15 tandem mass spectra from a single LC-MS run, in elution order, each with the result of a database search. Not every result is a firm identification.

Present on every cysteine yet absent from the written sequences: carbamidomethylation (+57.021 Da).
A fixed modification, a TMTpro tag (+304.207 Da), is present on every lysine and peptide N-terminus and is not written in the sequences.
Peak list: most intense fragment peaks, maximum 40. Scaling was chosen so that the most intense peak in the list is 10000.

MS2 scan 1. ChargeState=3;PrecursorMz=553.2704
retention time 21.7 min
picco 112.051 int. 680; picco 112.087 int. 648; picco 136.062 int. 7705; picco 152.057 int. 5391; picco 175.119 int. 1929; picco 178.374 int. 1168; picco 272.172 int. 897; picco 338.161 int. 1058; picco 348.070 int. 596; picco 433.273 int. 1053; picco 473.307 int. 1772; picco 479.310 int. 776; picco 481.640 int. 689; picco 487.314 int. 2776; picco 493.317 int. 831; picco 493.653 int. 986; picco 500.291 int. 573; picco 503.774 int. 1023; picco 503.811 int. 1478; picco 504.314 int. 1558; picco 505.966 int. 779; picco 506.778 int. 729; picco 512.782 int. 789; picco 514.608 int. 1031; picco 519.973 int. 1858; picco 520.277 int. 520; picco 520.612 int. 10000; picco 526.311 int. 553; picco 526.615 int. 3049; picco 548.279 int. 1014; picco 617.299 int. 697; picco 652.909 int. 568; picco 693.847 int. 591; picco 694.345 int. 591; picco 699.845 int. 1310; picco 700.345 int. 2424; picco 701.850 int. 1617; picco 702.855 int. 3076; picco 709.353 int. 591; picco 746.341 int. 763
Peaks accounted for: y(1)+ = 175.119, y(6)+ = 548.279, b(2)+ = 433.273, y(7)-H3PO4+ = 617.299, y(8)-H3PO4+ = 746.341, b(7)-H3PO4++ = 506.778, prec-H3PO4+++ = 520.612, imm. R-NH3 = 112.087
Possible peptides: {"GAPQRES(+79.97)AASGSR": "85%"}
Modified residues: phosphorylation on S7
Explained intensity: 25%
Bonds covered: 3 of 12
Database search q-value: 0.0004

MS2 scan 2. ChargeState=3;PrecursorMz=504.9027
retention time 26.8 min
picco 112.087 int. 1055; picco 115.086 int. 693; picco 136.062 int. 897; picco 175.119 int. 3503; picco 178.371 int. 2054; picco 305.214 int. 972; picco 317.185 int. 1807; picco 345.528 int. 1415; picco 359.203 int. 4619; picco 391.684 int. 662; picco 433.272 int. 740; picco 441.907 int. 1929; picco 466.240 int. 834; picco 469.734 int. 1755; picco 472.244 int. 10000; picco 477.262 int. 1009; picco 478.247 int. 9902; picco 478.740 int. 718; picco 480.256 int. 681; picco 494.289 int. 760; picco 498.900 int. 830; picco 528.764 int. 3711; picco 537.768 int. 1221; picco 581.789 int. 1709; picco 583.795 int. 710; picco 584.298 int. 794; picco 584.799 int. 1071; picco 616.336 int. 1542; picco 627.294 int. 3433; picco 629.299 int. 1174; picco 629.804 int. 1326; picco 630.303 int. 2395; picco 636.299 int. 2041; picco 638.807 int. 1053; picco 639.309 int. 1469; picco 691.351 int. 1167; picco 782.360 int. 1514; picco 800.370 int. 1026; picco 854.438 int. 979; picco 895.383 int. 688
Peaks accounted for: y(1)+ = 175.119, y(3)+ = 359.203, b(2)+ = 477.262, b(3)++ = 317.185, y(7)-H3PO4+ = 782.360, y(7)-H3PO4++ = 391.684, y(8)-H3PO4++ = 469.734, b(3)-NH3+ = 616.336, b(7)-H3PO4++ = 528.764, prec-H3PO4+++ = 472.244, prec-H2O+++ = 498.900, internal DRPP = 466.240, imm. R-NH3 = 112.087, intact tag = 305.214
Possible peptides: {"GDRPPCS(+79.97)PSR": "90%"}
Modified residues: phosphorylation on S7
Explained intensity: 45%
Bonds covered: 4 of 9
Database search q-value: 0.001

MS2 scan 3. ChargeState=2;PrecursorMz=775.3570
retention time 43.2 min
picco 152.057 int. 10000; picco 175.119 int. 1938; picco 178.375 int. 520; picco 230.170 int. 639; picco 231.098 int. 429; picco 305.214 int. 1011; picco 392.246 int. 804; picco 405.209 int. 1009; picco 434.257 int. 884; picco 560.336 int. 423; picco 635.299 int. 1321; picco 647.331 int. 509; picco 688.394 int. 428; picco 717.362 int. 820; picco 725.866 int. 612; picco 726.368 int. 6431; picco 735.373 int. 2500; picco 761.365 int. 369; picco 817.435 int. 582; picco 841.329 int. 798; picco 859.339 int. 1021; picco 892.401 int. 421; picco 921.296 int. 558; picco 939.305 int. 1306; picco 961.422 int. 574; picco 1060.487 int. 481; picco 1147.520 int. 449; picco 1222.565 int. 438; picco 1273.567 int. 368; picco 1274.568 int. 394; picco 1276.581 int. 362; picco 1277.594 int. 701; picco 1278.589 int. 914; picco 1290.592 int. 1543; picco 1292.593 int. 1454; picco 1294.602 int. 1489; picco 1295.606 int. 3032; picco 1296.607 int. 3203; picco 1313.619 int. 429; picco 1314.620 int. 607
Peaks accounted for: y(1)+ = 175.119, y(3)+ = 405.209, y(5)+ = 635.299, y(7)+ = 892.401, b(1)+ = 392.246, y(8)-H3PO4+ = 961.422, y(9)-H3PO4+ = 1060.487, b(3)-H3PO4+ = 560.336, b(4)-H3PO4+ = 688.394, b(5)-H3PO4+ = 817.435, prec-H3PO4++ = 726.368, intact tag = 305.214
Possible peptides: {"SVS(+79.97)QETETER": "99%"}
Modified residues: phosphorylation on S3
Explained intensity: 30%
Bonds covered: 5 of 9
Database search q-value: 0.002

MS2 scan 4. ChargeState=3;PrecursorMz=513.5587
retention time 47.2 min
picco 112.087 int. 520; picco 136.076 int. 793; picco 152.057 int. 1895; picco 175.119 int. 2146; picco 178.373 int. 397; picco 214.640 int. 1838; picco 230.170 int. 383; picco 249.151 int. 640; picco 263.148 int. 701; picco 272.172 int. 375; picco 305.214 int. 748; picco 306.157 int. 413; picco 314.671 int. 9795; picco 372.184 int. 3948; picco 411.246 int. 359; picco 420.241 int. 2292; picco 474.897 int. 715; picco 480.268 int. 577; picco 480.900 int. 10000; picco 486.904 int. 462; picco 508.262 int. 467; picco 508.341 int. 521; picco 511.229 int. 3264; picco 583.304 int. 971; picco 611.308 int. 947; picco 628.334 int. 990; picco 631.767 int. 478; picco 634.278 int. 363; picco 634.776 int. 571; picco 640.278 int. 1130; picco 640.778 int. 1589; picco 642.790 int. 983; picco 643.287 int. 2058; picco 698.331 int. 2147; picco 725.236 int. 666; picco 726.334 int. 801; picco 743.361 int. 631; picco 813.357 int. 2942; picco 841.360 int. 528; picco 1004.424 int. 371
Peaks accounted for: y(1)+ = 175.119, y(3)++ = 214.640, b(1)+ = 420.241, b(2)+ = 583.304, b(3)+ = 698.331, b(4)+ = 813.357, y(3)-NH3+ = 411.246, y(4)-H3PO4++ = 249.151, y(5)-H3PO4+ = 628.334, y(5)-H3PO4++ = 314.671, y(6)-H3PO4+ = 743.361, y(6)-H3PO4++ = 372.184, y(8)-H3PO4++ = 511.229, prec-H3PO4+++ = 480.900, imm. R-NH3 = 112.087, imm. Y = 136.076, intact tag = 305.214
Possible peptides: {"DYDDMS(+79.97)PRR": "99%"}
Modified residues: phosphorylation on S6
Explained intensity: 72%
Bonds covered: 6 of 8
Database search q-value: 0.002

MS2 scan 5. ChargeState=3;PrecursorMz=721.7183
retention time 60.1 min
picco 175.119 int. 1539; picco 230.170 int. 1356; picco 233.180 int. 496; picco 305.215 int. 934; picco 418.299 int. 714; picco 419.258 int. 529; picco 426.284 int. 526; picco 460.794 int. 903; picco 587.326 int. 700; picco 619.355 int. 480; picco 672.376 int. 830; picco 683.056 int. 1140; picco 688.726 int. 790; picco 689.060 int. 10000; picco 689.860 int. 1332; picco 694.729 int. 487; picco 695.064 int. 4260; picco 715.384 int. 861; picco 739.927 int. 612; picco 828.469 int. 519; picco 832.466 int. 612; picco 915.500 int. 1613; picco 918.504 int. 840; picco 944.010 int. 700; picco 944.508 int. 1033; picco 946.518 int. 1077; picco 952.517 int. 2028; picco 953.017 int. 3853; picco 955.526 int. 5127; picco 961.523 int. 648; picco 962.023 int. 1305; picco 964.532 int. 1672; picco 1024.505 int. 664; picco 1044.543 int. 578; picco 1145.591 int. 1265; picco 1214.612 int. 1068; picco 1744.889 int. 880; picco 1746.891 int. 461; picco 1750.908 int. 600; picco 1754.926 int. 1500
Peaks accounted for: y(1)+ = 175.119, y(5)+ = 587.326, y(6)+ = 715.384, y(7)+ = 828.469, y(8)+ = 915.500, y(9)+ = 1044.543, y(10)+ = 1145.591, y(12)+ = 1744.889, b(1)+ = 419.258, b(2)++ = 426.284, y(11)-H3PO4+ = 1214.612, b(3)-H3PO4++ = 460.794, b(6)-H3PO4++ = 619.355, b(8)-H3PO4++ = 739.927, b(10)-H3PO4++ = 832.466, prec-H3PO4+++ = 689.060, intact tag = 305.215
Possible peptides: {"NKS(+79.97)TESLQANVQR": "99%"}
Modified residues: phosphorylation on S3
Explained intensity: 42%
Bonds covered: 9 of 12
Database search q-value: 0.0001

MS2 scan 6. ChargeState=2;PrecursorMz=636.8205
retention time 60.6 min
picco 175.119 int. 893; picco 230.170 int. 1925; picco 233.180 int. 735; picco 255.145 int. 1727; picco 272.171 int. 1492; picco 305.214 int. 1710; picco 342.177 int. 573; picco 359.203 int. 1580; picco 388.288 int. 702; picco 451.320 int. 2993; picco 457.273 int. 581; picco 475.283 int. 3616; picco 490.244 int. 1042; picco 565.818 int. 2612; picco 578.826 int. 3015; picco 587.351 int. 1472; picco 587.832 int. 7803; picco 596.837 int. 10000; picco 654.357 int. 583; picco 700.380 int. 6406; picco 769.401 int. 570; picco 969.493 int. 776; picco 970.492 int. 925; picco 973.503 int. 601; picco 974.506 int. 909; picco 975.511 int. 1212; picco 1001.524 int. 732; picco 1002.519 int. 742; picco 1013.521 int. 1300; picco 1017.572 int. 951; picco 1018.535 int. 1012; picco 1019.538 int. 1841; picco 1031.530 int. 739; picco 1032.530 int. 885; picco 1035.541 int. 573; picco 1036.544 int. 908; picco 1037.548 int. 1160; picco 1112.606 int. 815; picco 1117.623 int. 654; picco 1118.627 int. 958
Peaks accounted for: y(1)+ = 175.119, y(2)+ = 272.171, y(3)+ = 359.203, y(4)+ = 490.244, y(6)+ = 700.380, y(2)-NH3+ = 255.145, y(3)-NH3+ = 342.177, y(7)-H3PO4+ = 769.401, b(2)-H3PO4+ = 475.283, prec-H3PO4++ = 587.832, intact tag = 305.214
Possible peptides: {"TS(+79.97)PIMSPR": "95%"}
Modified residues: phosphorylation on S2
Explained intensity: 39%
Bonds covered: 5 of 7

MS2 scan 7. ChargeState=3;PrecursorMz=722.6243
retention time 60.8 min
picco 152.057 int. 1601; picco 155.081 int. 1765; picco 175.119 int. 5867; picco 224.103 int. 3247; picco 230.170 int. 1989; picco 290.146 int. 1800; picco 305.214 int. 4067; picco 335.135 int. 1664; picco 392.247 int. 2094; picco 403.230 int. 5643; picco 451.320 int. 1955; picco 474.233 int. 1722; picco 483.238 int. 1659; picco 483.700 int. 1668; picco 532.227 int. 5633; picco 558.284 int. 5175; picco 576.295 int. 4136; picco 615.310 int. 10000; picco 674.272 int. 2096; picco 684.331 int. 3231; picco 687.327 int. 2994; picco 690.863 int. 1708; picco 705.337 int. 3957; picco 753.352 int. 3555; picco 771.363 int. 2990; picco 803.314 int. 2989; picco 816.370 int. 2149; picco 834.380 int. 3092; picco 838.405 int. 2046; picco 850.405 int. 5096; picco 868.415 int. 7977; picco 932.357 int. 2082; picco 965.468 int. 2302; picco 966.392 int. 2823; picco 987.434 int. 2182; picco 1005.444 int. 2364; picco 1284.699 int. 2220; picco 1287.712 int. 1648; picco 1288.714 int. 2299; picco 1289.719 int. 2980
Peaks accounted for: y(1)+ = 175.119, y(2)+ = 290.146, y(3)+ = 403.230, y(5)+ = 615.310, y(8)+ = 966.392, y(8)++ = 483.700, y(9)++ = 532.227, b(1)+ = 392.247, b(3)+ = 674.272, b(4)+ = 803.314, b(5)+ = 932.357, y(6)-H3PO4+ = 684.331, y(7)-H3PO4+ = 771.363, y(8)-H3PO4+ = 868.415, y(9)-H3PO4+ = 965.468, y(9)-H3PO4++ = 483.238, b(3)-H3PO4+ = 576.295, b(4)-H3PO4+ = 705.337, b(5)-H3PO4+ = 834.380, b(7)-H3PO4+ = 1005.444, internal GP = 155.081, intact tag = 305.214
Possible peptides: {"SS(+79.97)DEENGPPSS(+79.97)PDLDR": "95%"}
Modified residues: phosphorylation on S2 and phosphorylation on S11
Explained intensity: 63%
Bonds covered: 10 of 15
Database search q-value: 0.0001

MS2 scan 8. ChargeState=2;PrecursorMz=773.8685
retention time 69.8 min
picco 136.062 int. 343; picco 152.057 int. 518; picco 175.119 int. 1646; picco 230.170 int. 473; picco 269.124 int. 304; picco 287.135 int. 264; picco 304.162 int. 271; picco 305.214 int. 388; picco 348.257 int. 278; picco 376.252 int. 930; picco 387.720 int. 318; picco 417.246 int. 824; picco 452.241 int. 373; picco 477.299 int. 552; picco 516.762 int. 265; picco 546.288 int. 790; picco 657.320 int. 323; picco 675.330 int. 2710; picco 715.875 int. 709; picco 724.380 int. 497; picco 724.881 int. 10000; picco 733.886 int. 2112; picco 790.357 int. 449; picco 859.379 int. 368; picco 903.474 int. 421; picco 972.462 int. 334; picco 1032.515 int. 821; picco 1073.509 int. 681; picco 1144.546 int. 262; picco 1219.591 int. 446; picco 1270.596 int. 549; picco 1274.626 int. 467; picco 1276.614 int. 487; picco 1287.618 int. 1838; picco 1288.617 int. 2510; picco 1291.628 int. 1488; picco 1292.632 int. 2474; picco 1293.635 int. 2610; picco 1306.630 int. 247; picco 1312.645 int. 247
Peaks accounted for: y(1)+ = 175.119, y(2)+ = 304.162, y(3)+ = 417.246, y(4)+ = 546.288, y(5)+ = 675.330, y(6)+ = 790.357, b(1)+ = 376.252, b(2)+ = 477.299, y(2)-NH3+ = 287.135, y(5)-H2O+ = 657.320, y(7)-H3PO4+ = 859.379, y(8)-H3PO4+ = 972.462, y(9)-H3PO4+ = 1073.509, b(6)-H3PO4+ = 903.474, b(7)-H3PO4+ = 1032.515, a(1)+ = 348.257, prec-H3PO4++ = 724.881, intact tag = 305.214
Possible peptides: {"ATIS(+79.97)DEEIER": "99%"}
Modified residues: phosphorylation on S4
Explained intensity: 53%
Bonds covered: 8 of 9

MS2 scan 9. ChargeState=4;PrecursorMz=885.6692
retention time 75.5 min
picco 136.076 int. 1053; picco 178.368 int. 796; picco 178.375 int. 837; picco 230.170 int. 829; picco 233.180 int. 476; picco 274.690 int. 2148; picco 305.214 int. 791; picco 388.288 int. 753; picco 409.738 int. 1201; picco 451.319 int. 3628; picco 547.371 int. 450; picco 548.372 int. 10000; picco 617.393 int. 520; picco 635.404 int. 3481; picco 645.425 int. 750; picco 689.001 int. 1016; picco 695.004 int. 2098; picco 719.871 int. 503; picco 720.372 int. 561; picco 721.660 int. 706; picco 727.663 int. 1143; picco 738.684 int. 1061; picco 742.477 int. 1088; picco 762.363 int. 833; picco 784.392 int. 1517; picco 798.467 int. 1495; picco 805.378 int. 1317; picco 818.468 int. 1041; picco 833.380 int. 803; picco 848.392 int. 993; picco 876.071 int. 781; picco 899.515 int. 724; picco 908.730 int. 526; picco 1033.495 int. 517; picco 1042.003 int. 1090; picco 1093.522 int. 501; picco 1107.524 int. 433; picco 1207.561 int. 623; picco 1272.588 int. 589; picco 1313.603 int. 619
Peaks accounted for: y(1)+ = 451.319, y(2)+ = 548.372, y(2)++ = 274.690, y(3)+ = 635.404, y(4)+ = 798.467, y(5)+ = 899.515, b(4)+ = 818.468, b(4)++ = 409.738, b(10)++ = 833.380, b(15)+++ = 727.663, y(3)-H2O+ = 617.393, b(9)-H3PO4++ = 719.871, b(10)-H3PO4++ = 784.392, b(15)-H3PO4++ = 1042.003, b(16)-H3PO4++ = 1107.524, b(18)-H3PO4++ = 1207.561, imm. Y = 136.076, intact tag = 305.214, b(9)-H3PO4++ isotope = 720.372
Possible peptides: {"IERDS(+79.97)REHEEPTTSEMAEETYSPK": "90%"}
Modified residues: phosphorylation on S5
Explained intensity: 65%
Bonds covered: 8 of 23
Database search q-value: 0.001

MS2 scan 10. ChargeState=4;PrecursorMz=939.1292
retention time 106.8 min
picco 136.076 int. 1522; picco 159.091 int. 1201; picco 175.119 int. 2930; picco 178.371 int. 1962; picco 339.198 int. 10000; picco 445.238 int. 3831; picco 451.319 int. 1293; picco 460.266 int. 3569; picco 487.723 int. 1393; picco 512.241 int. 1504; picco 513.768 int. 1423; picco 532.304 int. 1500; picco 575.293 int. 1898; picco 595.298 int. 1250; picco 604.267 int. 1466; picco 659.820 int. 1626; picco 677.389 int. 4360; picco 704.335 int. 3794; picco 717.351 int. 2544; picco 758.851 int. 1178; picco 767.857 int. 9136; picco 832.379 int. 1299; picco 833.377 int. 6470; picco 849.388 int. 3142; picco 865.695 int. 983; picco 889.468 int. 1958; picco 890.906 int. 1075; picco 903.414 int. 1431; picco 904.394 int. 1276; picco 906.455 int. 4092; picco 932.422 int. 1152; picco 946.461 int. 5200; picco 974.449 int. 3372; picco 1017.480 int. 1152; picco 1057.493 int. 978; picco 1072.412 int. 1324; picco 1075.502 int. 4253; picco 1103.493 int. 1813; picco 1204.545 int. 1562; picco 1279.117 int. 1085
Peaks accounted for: y(1)+ = 175.119, y(3)+ = 460.266, y(4)+ = 575.293, y(5)+ = 704.335, y(6)+ = 833.377, y(7)+ = 946.461, y(8)+ = 1075.502, y(9)+ = 1204.545, b(3)+ = 677.389, b(3)++ = 339.198, b(5)+ = 889.468, b(5)++ = 445.238, b(6)++ = 513.768, b(7)++ = 595.298, b(8)++ = 659.820, b(10)++ = 767.857, b(10)+++ = 512.241, b(11)++ = 849.388, y(8)-H2O+ = 1057.493, b(10)-H2O++ = 758.851, b(12)-H3PO4++ = 890.906, imm. Y = 136.076, imm. W = 159.091
Possible peptides: {"RTDPDHYETDYT(+79.97)TGGES(+79.97)CEELEEDWVR": "65%", "RTDPDHYETDYT(+79.97)T(+79.97)GGESCEELEEDWVR": "20%", "RTDPDHYETDYTT(+79.97)GGES(+79.97)CEELEEDWVR": "10%"}
Localization is not certain.

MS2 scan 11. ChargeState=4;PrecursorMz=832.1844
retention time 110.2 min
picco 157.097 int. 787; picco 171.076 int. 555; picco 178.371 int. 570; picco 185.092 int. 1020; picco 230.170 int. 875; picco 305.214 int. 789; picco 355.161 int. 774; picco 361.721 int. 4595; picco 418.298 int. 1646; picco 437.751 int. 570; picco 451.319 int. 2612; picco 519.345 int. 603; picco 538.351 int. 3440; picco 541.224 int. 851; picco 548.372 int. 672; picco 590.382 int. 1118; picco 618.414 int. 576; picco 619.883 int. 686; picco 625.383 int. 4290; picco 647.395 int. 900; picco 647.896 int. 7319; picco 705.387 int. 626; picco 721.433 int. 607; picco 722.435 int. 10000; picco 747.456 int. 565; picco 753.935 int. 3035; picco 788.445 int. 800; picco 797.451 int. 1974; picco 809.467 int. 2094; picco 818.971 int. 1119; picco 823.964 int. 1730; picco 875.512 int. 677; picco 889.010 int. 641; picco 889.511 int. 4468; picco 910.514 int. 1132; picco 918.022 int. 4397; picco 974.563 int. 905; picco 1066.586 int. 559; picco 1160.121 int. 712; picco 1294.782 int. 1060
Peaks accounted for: y(1)+ = 451.319, y(2)+ = 538.351, y(3)+ = 625.383, y(4)+ = 722.435, y(4)++ = 361.721, y(5)+ = 809.467, y(6)+ = 910.514, b(1)+ = 418.298, b(2)+ = 519.345, b(3)+ = 618.414, b(4)+ = 747.456, b(5)++ = 590.382, b(6)+ = 1294.782, b(6)++ = 647.896, b(8)++ = 753.935, b(9)++ = 797.451, b(11)++ = 889.511, b(12)++ = 918.022, b(13)++ = 974.563, b(9)-H2O++ = 788.445, b(10)-H2O++ = 823.964, b(15)-H3PO4++ = 1066.586, internal SP-CO = 157.097, internal SP = 185.092, intact tag = 305.214
Possible peptides: {"ITVEKDPDSALGIS(+79.97)DGETSPSSK": "95%"}
Modified residues: phosphorylation on S14
Explained intensity: 85%
Bonds covered: 17 of 22

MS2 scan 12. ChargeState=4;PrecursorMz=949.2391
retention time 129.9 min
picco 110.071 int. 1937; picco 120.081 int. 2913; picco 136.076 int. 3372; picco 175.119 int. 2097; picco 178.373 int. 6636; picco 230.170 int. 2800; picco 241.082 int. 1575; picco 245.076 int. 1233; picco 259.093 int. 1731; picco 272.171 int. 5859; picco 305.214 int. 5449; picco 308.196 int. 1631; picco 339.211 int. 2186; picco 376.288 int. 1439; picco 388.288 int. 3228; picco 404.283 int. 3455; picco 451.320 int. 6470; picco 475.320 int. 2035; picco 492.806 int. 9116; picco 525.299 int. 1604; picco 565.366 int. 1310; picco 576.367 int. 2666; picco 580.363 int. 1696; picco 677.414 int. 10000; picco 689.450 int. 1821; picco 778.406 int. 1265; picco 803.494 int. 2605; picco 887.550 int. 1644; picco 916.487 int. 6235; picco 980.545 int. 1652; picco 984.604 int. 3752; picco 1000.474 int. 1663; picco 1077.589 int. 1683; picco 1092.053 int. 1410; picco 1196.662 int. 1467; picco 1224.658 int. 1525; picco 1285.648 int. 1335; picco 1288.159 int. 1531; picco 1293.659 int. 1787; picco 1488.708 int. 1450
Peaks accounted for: y(1)+ = 451.320, y(2)+ = 580.363, y(3)+ = 677.414, y(3)++ = 339.211, y(5)+ = 887.550, y(6)+ = 984.604, y(6)++ = 492.806, b(1)+ = 404.283, b(2)+ = 475.320, b(3)+ = 576.367, b(4)+ = 689.450, b(5)+ = 803.494, b(11)-H3PO4+ = 1488.708, a(1)+ = 376.288, internal EE-H2O = 241.082, internal EE = 259.093, internal PPL = 308.196, imm. F = 120.081, imm. Y = 136.076, intact tag = 305.214
Possible peptides: {"VATLNS(+79.97)EEENDPPTYKDAFPPLPEK": "85%"}
Modified residues: phosphorylation on S6
Explained intensity: 58%
Bonds covered: 10 of 24
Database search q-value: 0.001

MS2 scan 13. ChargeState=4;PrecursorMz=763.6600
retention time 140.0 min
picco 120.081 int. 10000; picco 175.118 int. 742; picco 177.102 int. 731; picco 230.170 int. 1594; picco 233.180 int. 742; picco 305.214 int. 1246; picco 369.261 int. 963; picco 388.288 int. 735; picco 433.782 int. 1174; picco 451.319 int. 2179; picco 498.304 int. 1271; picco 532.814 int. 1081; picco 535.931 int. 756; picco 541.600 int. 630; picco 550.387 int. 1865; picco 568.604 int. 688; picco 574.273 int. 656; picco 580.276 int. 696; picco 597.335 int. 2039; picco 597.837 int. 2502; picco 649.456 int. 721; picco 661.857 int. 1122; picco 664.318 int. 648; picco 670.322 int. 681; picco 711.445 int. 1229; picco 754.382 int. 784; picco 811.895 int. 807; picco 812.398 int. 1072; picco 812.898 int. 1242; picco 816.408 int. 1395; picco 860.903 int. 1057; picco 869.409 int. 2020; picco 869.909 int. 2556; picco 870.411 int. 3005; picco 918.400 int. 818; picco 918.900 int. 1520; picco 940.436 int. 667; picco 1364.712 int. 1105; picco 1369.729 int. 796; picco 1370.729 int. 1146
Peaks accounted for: y(1)+ = 451.319, y(2)+ = 550.387, y(3)+ = 649.456, b(4)+ = 711.445, b(13)++ = 816.408, intact tag = 305.214
Possible peptides: {"VHGLPTTS(+79.97)PSGVNMAELAQQVVK": "35%", "VHGLPTTSPS(+79.97)GVNMAELAQQVVK": "15%"}
Localization is not certain.

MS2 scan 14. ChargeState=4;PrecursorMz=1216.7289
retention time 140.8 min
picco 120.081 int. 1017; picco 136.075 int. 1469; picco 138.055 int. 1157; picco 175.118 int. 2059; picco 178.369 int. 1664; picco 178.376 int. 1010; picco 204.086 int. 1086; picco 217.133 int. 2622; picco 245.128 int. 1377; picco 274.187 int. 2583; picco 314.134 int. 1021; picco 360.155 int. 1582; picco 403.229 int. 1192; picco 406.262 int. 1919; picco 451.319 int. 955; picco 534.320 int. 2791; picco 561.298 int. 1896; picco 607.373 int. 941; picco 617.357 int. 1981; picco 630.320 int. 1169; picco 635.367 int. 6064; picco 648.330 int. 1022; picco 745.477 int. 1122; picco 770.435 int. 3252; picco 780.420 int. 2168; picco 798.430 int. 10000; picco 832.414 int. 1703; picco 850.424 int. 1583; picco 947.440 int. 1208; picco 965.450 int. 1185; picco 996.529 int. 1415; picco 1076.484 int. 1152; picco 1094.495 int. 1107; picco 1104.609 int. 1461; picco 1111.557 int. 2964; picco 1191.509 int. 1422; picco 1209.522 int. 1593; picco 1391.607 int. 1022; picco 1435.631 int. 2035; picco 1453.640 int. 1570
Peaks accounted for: y(1)+ = 175.118, y(2)+ = 274.187, y(3)+ = 403.229, y(5)+ = 561.298, y(6)+ = 648.330, y(8)+ = 850.424, y(9)+ = 965.450, y(10)+ = 1094.495, y(11)+ = 1209.522, y(13)+ = 1453.640, b(1)+ = 406.262, b(2)+ = 534.320, b(3)+ = 635.367, b(4)+ = 798.430, b(6)+ = 996.529, b(7)+ = 1111.557, y(6)-H2O+ = 630.320, y(8)-H2O+ = 832.414, y(9)-H2O+ = 947.440, y(10)-H2O+ = 1076.484, y(11)-H2O+ = 1191.509, y(13)-H2O+ = 1435.631, b(3)-H2O+ = 617.357, b(4)-H2O+ = 780.420, a(3)+ = 607.373, a(4)+ = 770.435, internal PF-CO = 217.133, internal PF = 245.128, internal PTD = 314.134, internal PFD = 360.155, imm. F = 120.081, imm. Y = 136.075
Possible peptides: {"TQTYPTDWS(+79.97)DDESNNPFSSTDANGDS(+79.97)NPFDEDTTSGTEVR": "10%", "TQTYPTDWS(+79.97)DDESNNPFS(+79.97)STDANGDSNPFDEDTTSGTEVR": "10%", "TQTYPTDWS(+79.97)DDESNNPFSS(+79.97)TDANGDSNPFDEDTTSGTEVR": "10%", "TQTYPTDWS(+79.97)DDES(+79.97)NNPFSSTDANGDSNPFDEDTTSGTEVR": "10%"}
Localization is not certain.

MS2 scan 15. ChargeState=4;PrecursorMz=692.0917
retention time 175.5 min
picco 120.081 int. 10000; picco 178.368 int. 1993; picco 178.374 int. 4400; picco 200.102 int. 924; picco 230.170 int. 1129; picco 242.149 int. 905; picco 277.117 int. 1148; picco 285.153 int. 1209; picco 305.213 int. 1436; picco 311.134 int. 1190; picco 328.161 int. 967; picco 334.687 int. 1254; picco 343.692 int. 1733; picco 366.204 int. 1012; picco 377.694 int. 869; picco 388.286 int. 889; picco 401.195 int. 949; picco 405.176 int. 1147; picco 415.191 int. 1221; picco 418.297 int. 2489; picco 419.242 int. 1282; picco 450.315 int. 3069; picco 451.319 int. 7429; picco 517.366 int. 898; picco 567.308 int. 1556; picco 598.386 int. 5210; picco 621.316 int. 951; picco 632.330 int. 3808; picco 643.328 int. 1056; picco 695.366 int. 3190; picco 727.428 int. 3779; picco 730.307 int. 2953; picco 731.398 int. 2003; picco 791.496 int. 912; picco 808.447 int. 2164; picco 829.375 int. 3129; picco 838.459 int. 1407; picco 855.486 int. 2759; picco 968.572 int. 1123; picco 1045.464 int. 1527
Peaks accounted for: y(1)+ = 451.319, y(2)+ = 598.386, y(3)+ = 727.428, y(4)+ = 855.486, y(5)+ = 968.572, b(4)+ = 730.307, b(5)+ = 829.375, y(4)-NH3+ = 838.459, y(4)-H2O++ = 419.242, b(4)-H3PO4+ = 632.330, b(5)-H3PO4+ = 731.398, b(7)-H2O+ = 1045.464, internal QA = 200.102, internal QI = 242.149, internal FE = 277.117, internal QAQ = 328.161, internal FEQ = 405.176, imm. F = 120.081, intact tag = 305.213
Possible peptides: {"GSS(+79.97)NVFSMFEQAQIQEFK": "45%", "GS(+79.97)SNVFSMFEQAQIQEFK": "40%"}
Localization is not certain.

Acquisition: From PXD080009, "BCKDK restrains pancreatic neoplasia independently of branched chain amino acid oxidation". Organism of origin: Mus musculus. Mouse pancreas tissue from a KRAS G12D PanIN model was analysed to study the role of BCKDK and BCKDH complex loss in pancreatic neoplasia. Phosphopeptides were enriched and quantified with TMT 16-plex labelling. Pancreas ground under liquid nitrogen, lysed with SDC, S-trap tryptic digestion, TMTpro 16-plex labelling, Fe-NTA phosphopeptide enrichment, nanoLC Orbitrap Fusion Lumos with FAIMS, DDA hrMS2. Sample details: material: pancreas tissue; extract: phosphopeptide enrichment (Fe-NTA). Proteins were proteolysed with trypsin. Instrument = Orbitrap Fusion Lumos; fragmentation = HCD.